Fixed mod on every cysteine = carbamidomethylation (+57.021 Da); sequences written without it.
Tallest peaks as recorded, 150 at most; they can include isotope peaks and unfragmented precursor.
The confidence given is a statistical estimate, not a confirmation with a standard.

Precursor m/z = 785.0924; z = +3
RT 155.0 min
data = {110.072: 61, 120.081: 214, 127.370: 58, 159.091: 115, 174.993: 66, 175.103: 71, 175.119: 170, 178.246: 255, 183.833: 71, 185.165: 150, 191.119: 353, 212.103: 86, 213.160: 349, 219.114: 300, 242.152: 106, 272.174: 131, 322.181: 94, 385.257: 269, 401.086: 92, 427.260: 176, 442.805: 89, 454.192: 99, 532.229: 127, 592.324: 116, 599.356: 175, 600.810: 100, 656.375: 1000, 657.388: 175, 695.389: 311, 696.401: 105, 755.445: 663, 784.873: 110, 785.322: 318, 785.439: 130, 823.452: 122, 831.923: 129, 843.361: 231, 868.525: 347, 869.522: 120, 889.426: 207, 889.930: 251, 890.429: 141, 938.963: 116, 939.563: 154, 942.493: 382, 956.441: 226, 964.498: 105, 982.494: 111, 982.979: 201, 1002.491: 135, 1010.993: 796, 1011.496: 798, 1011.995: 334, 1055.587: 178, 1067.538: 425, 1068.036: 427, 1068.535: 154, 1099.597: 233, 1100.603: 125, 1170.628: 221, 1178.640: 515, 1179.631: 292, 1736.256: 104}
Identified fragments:
- 175.12: y1
- 272.17: y2
- 385.26: y3
- 599.36: y5
- 656.38: y6
- 755.45: y7
- 868.53: y8
- 939.56: y9
- 1099.60: y10
- 1170.63: y11
- 213.16: b2
- 427.26: b4
- 942.49: b9
- 1055.59: b10
- 185.17: a2
- 242.15: internal LQ
- 869.52: y8 M+1
- 1100.60: y10 M+1
Possible identities: {"VLVDPGM(ox)TILQACALVGVDIPR": "high, 99%"}
Calculated monoisotopic mass: 2352.2545 Da
Mass error: +0.4 ppm
Intensity explained: 35%
Bonds covered: 14 of 21
Source protein: NADH-ubiquinone oxidoreductase 75 kDa subunit, mitochondrial (nuo-5, Q9N4Y8)
Protein positions: 41-62
Species: Caenorhabditis elegans
Order not shown by the fragments: V1-L2, V3-D4, P5-I9, V18-D19

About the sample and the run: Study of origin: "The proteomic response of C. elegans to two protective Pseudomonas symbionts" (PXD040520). The sample was obtained from Caenorhabditis elegans. The digestion used trypsin. Spectra were recorded on Orbitrap Fusion Lumos using HCD fragmentation.